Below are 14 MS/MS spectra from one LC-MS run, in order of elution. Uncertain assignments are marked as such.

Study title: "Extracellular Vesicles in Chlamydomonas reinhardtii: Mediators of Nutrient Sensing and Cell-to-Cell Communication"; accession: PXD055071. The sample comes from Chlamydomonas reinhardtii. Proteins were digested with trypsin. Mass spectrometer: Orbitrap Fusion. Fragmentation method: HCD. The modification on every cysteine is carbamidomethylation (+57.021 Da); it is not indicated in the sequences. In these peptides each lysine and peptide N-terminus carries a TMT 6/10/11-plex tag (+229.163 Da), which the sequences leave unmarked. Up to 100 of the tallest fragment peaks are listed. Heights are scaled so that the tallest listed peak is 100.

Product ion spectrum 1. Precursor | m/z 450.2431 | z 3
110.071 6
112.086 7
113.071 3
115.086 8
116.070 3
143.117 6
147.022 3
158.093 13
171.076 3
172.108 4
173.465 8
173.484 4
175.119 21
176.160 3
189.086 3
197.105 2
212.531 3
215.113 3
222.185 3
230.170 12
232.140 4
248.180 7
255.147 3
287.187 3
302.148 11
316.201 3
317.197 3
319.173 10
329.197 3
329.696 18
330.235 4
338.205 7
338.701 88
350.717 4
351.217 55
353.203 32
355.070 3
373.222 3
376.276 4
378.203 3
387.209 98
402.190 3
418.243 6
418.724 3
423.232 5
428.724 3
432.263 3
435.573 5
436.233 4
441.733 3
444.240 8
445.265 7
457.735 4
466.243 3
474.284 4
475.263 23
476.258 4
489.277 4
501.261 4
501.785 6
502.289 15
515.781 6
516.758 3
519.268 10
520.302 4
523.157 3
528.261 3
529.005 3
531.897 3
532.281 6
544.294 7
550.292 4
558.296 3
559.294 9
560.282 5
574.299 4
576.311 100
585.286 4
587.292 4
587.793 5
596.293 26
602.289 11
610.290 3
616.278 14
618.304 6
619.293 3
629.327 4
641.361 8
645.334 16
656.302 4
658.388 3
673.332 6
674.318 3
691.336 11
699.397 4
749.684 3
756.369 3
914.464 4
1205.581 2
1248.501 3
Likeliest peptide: GTGGRN[+0.9840]TGVSGR, 0.99
Precursor error: +1.3 ppm
Peak identities:
576.311	y6
387.209	b6++
475.263	y5
175.119	y1
329.696	b5++
502.289	b4
158.093	y1-NH3
230.170	intact tag
302.148	y3-NH3
691.336	y7
319.173	y3
559.294	b10++
641.361	b5-NH3
444.240	precursor-H2O+++
112.086	imm R-NH3
445.265	b3
418.243	y4
515.781	b9++
673.332	y7-H2O
232.140	y2
550.292	b10-H2O++
914.464	b8-NH3
457.735	b8-NH3++
674.318	y7-NH3
215.113	y2-NH3
658.388	b5
558.296	y6-H2O
428.724	b7-H2O++
466.243	b8++
378.203	b6-H2O++
287.187	b1

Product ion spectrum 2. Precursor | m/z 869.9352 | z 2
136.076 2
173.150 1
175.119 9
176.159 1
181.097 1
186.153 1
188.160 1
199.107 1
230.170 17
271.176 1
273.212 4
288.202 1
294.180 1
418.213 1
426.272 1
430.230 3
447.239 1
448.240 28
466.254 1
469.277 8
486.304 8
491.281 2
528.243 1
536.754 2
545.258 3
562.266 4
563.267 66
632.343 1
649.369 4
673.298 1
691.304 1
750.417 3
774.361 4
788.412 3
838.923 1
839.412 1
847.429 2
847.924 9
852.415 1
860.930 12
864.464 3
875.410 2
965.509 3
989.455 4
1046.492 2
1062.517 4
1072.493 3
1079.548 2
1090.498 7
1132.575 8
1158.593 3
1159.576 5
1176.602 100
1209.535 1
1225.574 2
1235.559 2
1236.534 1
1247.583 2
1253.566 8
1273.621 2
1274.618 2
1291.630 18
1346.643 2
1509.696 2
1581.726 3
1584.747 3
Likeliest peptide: W[+31.9898]DPNTNTYPTLR, 0.90
Precursor error: +1.9 ppm | From protein: Pherophorin domain-containing protein (CHLRE_17g710300v5, A0A2K3CPL3) | Protein's organism: Chlamydomonas reinhardtii
Peak identities:
1176.602	y10
563.267	b2
448.240	b1
1291.630	y11
230.170	intact tag
860.930	precursor-H2O++
175.119	y1
486.304	y4
469.277	y4-NH3
1253.566	b8
1090.498	b7
1159.576	y10-NH3
989.455	b6
649.369	y5
1062.517	y9-NH3
774.361	b4
864.464	y7
965.509	y8
545.258	b2-H2O
1072.493	b7-H2O
750.417	y6
1158.593	y10-H2O
1235.559	b8-H2O
875.410	b5
847.429	y7-NH3
1225.574	a8
136.076	imm Y
1274.618	y11-H2O iso1
1273.621	y11-H2O
1079.548	y9
271.176	y2-NH3
632.343	y5-NH3
199.107	PT internal
1236.534	b8-NH3
288.202	y2
528.243	PNTNT internal
691.304	PNTNTY internal
181.097	PT-H2O internal

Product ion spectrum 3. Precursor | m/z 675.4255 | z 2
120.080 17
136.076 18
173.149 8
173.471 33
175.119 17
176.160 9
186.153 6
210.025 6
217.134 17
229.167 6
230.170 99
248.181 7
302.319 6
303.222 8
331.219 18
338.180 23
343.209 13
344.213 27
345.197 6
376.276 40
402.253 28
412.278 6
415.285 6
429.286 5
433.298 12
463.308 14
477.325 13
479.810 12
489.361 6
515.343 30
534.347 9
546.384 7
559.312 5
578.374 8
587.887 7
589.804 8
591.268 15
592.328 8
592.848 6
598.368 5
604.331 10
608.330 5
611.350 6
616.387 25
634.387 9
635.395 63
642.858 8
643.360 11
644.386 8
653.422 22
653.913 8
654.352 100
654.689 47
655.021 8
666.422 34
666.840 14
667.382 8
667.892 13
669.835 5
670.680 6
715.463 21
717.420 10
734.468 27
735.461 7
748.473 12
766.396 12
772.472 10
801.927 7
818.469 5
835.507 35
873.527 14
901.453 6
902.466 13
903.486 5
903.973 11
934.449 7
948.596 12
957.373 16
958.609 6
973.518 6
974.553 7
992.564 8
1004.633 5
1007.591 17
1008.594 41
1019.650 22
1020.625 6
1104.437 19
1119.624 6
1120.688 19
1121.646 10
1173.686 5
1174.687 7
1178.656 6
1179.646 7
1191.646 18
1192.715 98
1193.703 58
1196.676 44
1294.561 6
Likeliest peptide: TALTVGTTK, 0.99
Precursor error: +2.4 ppm
Peak identities:
230.170	intact tag
635.395	y4
376.276	y1
835.507	y6
666.422	precursor-H2O++
515.343	b3
402.253	b2
734.468	y5
616.387	b4
1019.650	y8
715.463	b5
331.219	b1
873.527	b7
477.325	y2
948.596	y7
772.472	b6
578.374	y3
303.222	a1
974.553	b8
598.368	b4-H2O
818.469	y6-NH3

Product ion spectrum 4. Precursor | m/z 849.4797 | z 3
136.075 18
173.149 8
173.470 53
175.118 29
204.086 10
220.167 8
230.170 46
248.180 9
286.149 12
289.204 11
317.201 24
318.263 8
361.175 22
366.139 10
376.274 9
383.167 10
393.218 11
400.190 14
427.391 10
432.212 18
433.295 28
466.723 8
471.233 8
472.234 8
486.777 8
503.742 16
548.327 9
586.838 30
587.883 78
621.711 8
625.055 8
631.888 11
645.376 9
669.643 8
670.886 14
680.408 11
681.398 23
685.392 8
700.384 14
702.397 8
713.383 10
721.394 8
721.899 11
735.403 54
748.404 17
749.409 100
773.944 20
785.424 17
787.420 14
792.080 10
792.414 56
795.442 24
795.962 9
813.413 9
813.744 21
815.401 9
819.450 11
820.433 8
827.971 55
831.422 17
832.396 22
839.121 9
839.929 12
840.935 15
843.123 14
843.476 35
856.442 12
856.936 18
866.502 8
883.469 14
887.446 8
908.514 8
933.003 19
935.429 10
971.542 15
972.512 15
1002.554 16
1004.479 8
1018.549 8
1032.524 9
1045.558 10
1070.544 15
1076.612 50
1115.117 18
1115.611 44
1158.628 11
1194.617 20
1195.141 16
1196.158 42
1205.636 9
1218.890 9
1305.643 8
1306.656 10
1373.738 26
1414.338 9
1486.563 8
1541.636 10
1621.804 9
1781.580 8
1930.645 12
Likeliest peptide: SPEGSQKPAEPAQVPQPIAR selected as M+1, 0.99
From protein: Protein kinase domain-containing protein (CHLRE_02g117050v5, A0A2K3E3D1) | Protein's organism: Chlamydomonas reinhardtii
Peak identities:
735.403	b10++
1076.612	y10
230.170	intact tag
1115.611	y19++ iso1
843.476	precursor-NH3+++
586.838	b7++
175.118	y1
1373.738	y13
317.201	b1
681.398	y6
933.003	b14++
1115.117	y19++
972.512	b15-H2O++
843.123	precursor-H2O+++
883.469	b13++
670.886	b9++
289.204	a1
819.450	b12++
1045.558	b16++
1205.636	y11
815.401	b6
908.514	y8

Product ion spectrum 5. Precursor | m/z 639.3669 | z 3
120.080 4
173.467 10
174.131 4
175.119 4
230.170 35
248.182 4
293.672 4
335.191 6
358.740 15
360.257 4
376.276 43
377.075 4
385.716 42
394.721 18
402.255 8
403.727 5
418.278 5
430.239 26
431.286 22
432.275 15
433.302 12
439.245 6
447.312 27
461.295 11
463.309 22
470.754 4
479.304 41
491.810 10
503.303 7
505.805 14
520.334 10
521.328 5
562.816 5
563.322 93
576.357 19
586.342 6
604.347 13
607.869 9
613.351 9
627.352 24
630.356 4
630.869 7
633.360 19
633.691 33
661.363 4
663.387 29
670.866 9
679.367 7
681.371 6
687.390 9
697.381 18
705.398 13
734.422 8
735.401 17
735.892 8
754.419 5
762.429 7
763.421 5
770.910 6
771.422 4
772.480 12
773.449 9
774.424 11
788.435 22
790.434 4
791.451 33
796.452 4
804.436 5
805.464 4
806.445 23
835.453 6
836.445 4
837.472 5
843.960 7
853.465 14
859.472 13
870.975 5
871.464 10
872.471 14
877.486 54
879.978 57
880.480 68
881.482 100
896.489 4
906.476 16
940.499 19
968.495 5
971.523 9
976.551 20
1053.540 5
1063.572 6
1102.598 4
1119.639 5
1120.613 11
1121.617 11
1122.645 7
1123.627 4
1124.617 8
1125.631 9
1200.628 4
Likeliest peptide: KEFFDQSEAK, 0.90
Precursor error: +6.7 ppm | From protein: Uncharacterized protein (CHLRE_01g011000v5, A8HP90) | Protein's organism: Chlamydomonas reinhardtii
Peak identities:
563.322	b5++
376.276	y1
230.170	intact tag
633.691	precursor-NH3+++
791.451	y5
663.387	y4
447.312	y2
627.352	b6++
576.357	y3
633.360	precursor-H2O+++
735.401	b8++
906.476	y6
432.275	b3++
358.740	b2++
505.805	b4++
774.424	y5-NH3
773.449	y5-H2O
670.866	b7++
1125.631	b5
770.910	b9++
1053.540	y7
1200.628	y8
120.080	imm F

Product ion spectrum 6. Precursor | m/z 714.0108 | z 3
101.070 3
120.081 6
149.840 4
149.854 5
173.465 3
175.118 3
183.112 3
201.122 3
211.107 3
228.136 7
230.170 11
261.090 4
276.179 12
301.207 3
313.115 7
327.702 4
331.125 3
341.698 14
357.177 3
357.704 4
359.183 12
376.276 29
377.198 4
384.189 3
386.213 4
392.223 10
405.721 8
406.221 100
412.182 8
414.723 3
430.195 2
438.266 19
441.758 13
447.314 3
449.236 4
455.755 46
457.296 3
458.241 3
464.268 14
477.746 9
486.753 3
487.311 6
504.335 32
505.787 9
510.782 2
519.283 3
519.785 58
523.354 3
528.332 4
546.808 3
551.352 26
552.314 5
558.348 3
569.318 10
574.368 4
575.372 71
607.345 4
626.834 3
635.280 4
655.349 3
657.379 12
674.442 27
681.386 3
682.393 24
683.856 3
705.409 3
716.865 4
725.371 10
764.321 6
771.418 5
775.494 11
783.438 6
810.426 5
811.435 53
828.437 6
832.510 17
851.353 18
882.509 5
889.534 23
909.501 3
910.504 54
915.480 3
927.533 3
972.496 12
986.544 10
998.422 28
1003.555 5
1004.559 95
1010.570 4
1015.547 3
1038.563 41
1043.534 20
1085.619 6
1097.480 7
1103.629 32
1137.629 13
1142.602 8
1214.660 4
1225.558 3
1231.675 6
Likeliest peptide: LNAEGGGSGAVFSEEEW[+15.9949]R, 0.40 / none of these, 0.60
Peak identities:
998.422	y7
1043.534	b10
851.353	y6
359.183	y2-H2O
972.496	b9
657.379	b4
230.170	intact tag
1142.602	b11
1097.480	y8
828.437	b7
120.081	imm F
764.321	y5
771.418	b6
810.426	b7-H2O
635.280	y4
528.332	b3
377.198	y2
915.480	b8
457.296	b2
175.118	y1
1225.558	y10

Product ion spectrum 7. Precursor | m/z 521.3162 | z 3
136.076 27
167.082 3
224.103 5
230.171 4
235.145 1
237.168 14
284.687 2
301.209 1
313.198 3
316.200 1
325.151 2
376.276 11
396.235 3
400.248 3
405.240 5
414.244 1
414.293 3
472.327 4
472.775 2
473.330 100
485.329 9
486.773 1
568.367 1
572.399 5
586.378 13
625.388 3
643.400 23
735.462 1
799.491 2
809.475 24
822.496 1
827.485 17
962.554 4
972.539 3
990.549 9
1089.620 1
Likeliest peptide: ALATGPSYVPK, 0.99
Precursor error: -0.9 ppm
Peak identities:
473.330	y2
136.076	imm Y
809.475	b7-H2O
643.400	b5
827.485	b7
237.168	y2++
586.378	b4
376.276	y1
990.549	b8
485.329	b3
572.399	y3
230.171	intact tag
962.554	a8
972.539	b8-H2O
625.388	b5-H2O
414.293	b2
799.491	a7
1089.620	b9
735.462	y4
568.367	b4-H2O
822.496	y5
301.209	b1

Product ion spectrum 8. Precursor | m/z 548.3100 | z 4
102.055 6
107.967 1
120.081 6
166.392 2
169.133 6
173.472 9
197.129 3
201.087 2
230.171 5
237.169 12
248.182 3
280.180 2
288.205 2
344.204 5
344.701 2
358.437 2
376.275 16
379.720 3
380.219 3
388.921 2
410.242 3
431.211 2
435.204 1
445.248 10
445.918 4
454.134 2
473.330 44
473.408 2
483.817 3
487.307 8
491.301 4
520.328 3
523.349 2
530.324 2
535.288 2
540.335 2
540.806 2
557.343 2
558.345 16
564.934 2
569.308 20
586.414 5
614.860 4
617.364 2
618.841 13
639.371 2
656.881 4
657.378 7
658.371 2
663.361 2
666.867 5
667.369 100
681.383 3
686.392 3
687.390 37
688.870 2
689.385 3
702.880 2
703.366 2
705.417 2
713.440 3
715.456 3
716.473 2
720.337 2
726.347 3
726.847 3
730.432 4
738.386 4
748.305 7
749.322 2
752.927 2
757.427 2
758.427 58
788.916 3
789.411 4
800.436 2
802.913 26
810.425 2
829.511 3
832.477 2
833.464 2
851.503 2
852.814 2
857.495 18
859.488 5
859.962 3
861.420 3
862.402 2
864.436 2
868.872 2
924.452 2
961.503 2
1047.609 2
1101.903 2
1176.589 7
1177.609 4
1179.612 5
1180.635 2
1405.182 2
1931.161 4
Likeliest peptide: SGLAEAVPVGGSQAELPK and a sodium ion in place of a proton (+21.982 Da), position not fixed by the fragments, 0.90
From protein: Uncharacterized protein (CHLRE_09g396800v5, A0A2K3DD56) | Protein's organism: Chlamydomonas reinhardtii
Peak identities:
667.369	y11++
758.427	b6
473.330	y2
687.390	b5
569.308	y9++
857.495	b7
376.275	y1
558.345	b4
618.841	y10++
237.169	y2++
487.307	b3
102.055	imm E
169.133	VP-CO internal
586.414	y3
230.171	intact tag
730.432	a6
197.129	VP internal
201.087	AE internal
540.335	b4-H2O
658.371	y11-H2O++

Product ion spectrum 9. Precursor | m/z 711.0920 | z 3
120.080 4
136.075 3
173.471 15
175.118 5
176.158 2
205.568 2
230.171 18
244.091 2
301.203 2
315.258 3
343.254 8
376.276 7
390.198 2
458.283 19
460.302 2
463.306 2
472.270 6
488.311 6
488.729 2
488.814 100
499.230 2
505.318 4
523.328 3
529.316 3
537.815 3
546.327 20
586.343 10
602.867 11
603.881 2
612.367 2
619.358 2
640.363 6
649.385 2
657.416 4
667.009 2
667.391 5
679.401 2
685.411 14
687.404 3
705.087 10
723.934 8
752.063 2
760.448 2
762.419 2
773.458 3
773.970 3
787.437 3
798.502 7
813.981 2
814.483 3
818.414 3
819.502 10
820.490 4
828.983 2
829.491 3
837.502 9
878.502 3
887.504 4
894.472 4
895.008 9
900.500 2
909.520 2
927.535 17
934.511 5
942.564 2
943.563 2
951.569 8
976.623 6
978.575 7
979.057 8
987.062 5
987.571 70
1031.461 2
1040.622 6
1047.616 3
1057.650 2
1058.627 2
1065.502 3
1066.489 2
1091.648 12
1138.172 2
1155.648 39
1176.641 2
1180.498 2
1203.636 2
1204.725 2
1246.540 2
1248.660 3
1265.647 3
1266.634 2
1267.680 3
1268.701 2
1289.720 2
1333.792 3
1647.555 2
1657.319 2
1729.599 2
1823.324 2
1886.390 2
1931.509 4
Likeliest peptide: LDQVIELN[+0.9840]GGKEK, 0.99
Precursor error: +1.7 ppm
Peak identities:
488.814	y5++
1155.648	b8
546.327	y6++
458.283	b2
230.171	intact tag
927.535	b6
685.411	b4
1091.648	y6
602.867	y7++
705.087	precursor-H2O+++
586.343	b3
895.008	y12++
837.502	y11++
723.934	y9++
343.254	b1
376.276	y1
798.502	b5
1040.622	b7
976.623	y5
667.391	y8++
505.318	y2
657.416	a4
773.458	y10++
814.483	b11++ iso1
878.502	b12++
829.491	y11-NH3++ iso1
537.815	y6-NH3++
1333.792	y8
315.258	a1
1204.725	y7
828.983	y11-NH3++
813.981	b11++
460.302	y4++
244.091	DQ internal
909.520	b6-H2O

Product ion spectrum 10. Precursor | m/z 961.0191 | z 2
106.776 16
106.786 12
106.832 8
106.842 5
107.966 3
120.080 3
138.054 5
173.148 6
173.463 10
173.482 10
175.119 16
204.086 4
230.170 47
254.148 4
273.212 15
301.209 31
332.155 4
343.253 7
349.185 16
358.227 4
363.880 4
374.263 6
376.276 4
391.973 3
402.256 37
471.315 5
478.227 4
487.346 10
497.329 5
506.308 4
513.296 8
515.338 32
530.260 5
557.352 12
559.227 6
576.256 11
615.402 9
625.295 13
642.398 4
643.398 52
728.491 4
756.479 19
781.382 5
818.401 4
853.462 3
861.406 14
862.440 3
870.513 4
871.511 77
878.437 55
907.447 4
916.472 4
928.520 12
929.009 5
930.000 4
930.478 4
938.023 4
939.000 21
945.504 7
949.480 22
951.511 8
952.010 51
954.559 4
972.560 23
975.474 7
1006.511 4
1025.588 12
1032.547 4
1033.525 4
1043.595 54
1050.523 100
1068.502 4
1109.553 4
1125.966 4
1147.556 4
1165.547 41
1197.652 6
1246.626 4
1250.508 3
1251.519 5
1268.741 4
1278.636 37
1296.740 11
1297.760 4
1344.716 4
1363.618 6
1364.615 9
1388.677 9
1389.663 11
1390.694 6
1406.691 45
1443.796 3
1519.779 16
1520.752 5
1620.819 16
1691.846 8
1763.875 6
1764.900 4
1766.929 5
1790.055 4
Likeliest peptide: ATIQLDTAPGVFESSR, 0.99
Precursor error: +4.2 ppm
Peak identities:
1050.523	y10
871.511	b6
878.437	y8
1043.595	b8
643.398	b4
952.010	precursor-H2O++
230.170	intact tag
1406.691	y13
1165.547	y11
1278.636	y12
402.256	b2
515.338	b3
301.209	b1
972.560	b7
949.480	y9
756.479	b5
1519.779	y14
175.119	y1
1620.819	y15
349.185	y3
273.212	a1
861.406	y8-NH3
625.295	y5
1025.588	b8-H2O
1389.663	y13-NH3
1296.740	b11
487.346	a3
615.402	a4
1388.677	y13-H2O
374.263	a2
781.382	y7
497.329	b3-H2O
530.260	PGVFE internal
728.491	a5
478.227	y4
1268.741	a11
254.148	PGV internal
332.155	y3-NH3
954.559	b7-H2O
120.080	imm F
1443.796	b12

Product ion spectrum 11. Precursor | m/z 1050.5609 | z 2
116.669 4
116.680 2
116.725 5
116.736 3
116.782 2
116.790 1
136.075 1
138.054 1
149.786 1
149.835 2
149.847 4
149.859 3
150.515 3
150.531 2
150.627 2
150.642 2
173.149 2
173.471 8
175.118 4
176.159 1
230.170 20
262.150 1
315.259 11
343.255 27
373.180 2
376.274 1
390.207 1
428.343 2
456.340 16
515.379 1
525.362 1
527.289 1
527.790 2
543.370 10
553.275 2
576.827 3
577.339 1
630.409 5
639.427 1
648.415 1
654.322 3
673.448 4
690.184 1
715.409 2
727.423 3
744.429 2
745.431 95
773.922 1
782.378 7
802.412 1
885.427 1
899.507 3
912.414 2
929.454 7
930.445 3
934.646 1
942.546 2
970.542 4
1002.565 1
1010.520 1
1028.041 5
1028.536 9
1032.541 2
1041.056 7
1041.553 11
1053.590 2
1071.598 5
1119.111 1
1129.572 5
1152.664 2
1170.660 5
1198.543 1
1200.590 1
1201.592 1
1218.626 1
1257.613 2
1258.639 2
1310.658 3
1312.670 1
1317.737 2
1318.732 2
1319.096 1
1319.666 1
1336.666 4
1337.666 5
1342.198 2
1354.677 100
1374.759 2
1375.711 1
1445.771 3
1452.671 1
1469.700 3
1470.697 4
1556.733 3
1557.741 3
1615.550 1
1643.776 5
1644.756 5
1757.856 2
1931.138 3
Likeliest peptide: LLSSDPGATVFGATYQSR selected as M+1, 0.90
From protein: Fungal lipase-type domain-containing protein (CHLRE_17g735600v5, A0A2K3CRD1) | Protein's organism: Chlamydomonas reinhardtii
Peak identities:
1354.677	y13
745.431	b5
343.255	b1
230.170	intact tag
456.340	b2
1041.553	precursor-NH3++
315.259	a1
543.370	b3
1028.536	y9
782.378	y7
929.454	y8
1041.056	precursor-H2O++
1337.666	y13-NH3
1170.660	b10
630.409	b4
1071.598	b9
1129.572	y10
1643.776	y16
1336.666	y13-H2O
970.542	b8
175.118	y1
1470.697	y14 iso1
727.423	b5-H2O
654.322	y5
1557.741	y15 iso1
899.507	b7
1469.700	y14
1445.771	b13
1556.733	y15
1318.732	b11 iso1
1053.590	b9-H2O
1317.737	b11
428.343	a2
1257.613	y12
1152.664	b10-H2O
942.546	a8
1374.759	b12
373.180	y3-NH3
553.275	y4
912.414	y8-NH3
262.150	y2
1201.592	y11 iso1
1200.590	y11
390.207	y3
525.362	b3-H2O
136.075	imm Y
1010.520	y9-H2O
515.379	a3
1452.671	y14-NH3

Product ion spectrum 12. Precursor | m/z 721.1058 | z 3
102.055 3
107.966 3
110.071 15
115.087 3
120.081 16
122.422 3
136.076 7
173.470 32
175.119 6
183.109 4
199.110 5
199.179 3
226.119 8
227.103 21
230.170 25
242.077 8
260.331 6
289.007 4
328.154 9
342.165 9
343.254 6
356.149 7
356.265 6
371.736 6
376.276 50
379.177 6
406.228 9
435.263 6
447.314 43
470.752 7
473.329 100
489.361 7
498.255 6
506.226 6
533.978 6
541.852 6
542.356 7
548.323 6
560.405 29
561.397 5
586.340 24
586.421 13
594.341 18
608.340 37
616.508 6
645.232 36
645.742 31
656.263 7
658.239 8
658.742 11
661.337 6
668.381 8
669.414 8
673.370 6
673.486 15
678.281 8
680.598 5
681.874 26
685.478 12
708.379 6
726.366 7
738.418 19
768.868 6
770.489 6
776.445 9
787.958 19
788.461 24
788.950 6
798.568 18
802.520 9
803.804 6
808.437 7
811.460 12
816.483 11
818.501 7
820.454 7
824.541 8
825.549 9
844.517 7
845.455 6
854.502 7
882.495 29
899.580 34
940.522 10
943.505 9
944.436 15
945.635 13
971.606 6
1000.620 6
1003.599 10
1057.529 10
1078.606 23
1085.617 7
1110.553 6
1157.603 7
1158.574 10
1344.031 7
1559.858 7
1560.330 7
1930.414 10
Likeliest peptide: DIQPQAPVHFLVIPK selected as M+1, 0.98
From protein: Uncharacterized protein (CHLRE_06g273000v5, A8HVN9) | Protein's organism: Chlamydomonas reinhardtii
Peak identities:
473.329	y2
376.276	y1
608.340	b9++
882.495	b6
681.874	b10++
230.170	intact tag
788.461	b12++ iso1
586.340	b3
1078.606	b8
787.958	b12++
738.418	b11++
798.568	y5
594.341	PVHFL internal
120.081	imm F
110.071	imm H
945.635	y6
586.421	y3
685.478	y4
811.460	b5
854.502	a6
542.356	y7++ iso1
673.370	b10-NH3++
541.852	y7++

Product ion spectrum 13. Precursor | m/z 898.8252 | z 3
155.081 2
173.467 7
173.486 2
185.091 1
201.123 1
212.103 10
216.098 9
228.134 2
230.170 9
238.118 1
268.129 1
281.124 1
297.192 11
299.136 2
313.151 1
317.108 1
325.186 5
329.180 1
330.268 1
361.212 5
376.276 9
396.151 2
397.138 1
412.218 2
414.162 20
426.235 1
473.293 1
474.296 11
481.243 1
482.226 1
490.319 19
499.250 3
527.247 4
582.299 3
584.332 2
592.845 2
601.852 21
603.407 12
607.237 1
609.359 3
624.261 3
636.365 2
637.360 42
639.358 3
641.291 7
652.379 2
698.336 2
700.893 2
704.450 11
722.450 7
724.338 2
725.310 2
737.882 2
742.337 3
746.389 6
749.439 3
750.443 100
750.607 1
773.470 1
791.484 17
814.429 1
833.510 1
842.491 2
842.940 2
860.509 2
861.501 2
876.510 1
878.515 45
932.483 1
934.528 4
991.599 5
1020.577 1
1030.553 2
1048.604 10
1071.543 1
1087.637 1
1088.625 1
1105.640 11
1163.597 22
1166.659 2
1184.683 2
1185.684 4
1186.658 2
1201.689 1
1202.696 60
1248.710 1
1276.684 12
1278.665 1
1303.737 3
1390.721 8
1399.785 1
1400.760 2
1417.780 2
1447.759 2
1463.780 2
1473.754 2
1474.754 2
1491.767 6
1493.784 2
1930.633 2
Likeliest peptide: MLYIPSNDLNTPGGISSTLNK selected as M+1, 0.99
From protein: Uncharacterized protein (CHLRE_07g321400v5, A0A2K3DJ22) | Protein's organism: Chlamydomonas reinhardtii
Peak identities:
750.443	b4
1202.696	y10
878.515	y6
637.360	b3
1163.597	b8
601.852	y10++
414.162	PSND internal
490.319	y2
791.484	y5
603.407	y3
1276.684	b9
704.450	y4
474.296	b2
1105.640	y9
212.103	PGG internal
376.276	y1
216.098	NT internal
230.170	intact tag
1390.721	b10
641.291	PSNDLN internal
722.450	a4
1491.767	b11
991.599	y7
325.186	PGGI internal
361.212	b1
934.528	b6
527.247	PSNDL internal
1185.684	y10-H2O iso1
1303.737	y11
499.250	PGGISS internal
609.359	a3
1184.683	y10-H2O
412.218	IPSN internal
1417.780	y12
652.379	y11++
1400.760	y12-NH3
299.136	PSN internal
860.509	y6-H2O
1463.780	a11
592.845	y10-H2O++
1030.553	b7-H2O
155.081	PG internal
1474.754	b11-NH3
1473.754	b11-H2O
228.134	LN internal
773.470	y5-H2O
201.123	IS internal
185.091	PS internal
1088.625	y9-NH3
281.124	PSN-H2O internal
329.180	LNT internal
1399.785	y12-H2O
317.108	SND internal
473.293	y2-NH3
313.151	NTP internal
1087.637	y9-H2O
426.235	LNTP internal

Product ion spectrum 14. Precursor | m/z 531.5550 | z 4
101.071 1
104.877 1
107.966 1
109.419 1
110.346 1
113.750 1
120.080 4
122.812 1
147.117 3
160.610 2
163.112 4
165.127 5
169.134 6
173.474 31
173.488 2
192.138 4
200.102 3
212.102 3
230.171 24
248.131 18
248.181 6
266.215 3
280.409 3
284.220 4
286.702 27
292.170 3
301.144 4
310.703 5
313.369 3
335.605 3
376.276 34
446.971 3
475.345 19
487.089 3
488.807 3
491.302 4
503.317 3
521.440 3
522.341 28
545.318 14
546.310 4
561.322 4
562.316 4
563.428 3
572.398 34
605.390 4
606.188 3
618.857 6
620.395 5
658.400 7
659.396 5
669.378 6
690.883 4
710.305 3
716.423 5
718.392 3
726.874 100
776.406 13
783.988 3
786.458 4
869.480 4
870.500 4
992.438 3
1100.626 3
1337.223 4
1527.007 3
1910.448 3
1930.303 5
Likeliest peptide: DSLLQTLVESDVPVK with a sodium ion in place of a proton (+21.982 Da); the site is not settled, 0.90
From protein: Ion transport domain-containing protein (CHLRE_10g434600v5, A0A2K3DA34) | Protein's organism: Chlamydomonas reinhardtii
Peak identities:
572.398	y3
376.276	y1
286.702	y3++
230.171	intact tag
475.345	y2
545.318	b3
658.400	b4
618.857	y9++
669.378	y10++
786.458	b5
562.316	y8++
101.071	imm Q